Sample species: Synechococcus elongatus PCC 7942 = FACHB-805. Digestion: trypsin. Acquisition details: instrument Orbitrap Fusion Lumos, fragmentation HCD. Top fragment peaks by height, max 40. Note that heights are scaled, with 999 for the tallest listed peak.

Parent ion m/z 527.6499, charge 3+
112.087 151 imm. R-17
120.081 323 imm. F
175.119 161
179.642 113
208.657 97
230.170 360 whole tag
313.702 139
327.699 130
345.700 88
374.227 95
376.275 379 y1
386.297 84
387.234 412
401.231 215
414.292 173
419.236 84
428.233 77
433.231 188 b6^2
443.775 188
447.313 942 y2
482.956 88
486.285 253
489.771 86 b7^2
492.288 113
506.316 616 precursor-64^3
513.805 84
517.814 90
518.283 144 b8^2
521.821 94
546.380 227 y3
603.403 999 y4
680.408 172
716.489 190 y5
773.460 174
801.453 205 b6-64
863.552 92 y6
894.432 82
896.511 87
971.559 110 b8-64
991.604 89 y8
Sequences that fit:
- (+229.16)-RGM(+15.99)GAFLGVAK(+229.16) (near certain, 99%)
Elemental formula: C65[13C]8H123N17[15N]2O17S
Calculated mass: 1579.9274 Da
Share of listed intensity explained: 61%
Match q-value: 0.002
From protein: Probable cytosol aminopeptidase (pepA, O06865)
Protein positions: 218-228
Protein's organism: Synechococcus elongatus
Neutral mass: 1579.928 Da